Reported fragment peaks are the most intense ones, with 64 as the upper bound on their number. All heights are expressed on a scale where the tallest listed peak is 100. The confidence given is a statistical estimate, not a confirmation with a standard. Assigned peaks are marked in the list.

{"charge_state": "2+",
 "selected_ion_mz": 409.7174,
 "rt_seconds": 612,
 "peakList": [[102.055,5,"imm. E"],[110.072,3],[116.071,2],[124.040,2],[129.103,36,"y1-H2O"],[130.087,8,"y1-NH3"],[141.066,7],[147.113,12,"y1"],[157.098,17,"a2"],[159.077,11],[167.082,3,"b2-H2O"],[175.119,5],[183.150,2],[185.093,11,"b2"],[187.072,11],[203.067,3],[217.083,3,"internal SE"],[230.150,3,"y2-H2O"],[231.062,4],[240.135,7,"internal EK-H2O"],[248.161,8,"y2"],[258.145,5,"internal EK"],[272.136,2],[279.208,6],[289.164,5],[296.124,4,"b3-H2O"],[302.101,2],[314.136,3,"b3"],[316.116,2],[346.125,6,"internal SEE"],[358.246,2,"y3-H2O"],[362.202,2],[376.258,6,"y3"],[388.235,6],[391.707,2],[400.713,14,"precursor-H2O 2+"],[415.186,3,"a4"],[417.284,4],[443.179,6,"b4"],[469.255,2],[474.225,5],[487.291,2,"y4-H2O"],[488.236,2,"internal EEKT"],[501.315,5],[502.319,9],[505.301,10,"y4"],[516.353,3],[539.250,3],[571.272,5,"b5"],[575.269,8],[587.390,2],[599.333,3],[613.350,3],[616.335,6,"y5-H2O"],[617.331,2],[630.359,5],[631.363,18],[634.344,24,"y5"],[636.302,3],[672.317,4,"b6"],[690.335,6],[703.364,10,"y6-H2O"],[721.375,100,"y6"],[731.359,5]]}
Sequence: PSEEKTK, 99%
Mods: none
Calculated mass: 817.4181 Da
Mass error: +2.6 ppm
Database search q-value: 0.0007
Neutral mass: 817.420 Da
Stretches of unproven order: none

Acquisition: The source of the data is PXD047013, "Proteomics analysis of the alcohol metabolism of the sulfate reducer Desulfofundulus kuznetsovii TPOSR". The sample is from Desulfofundulus sp. TPOSR. The sample: strain: TPOSR (DSM 110707); genome: GCF_011393055.1; material: cells; treatment: methanol (20 mM) as electron donor; time: mid-exponential phase. The peptides result from digestion with trypsin. Data were collected with HCD fragmentation on Orbitrap Exploris 480.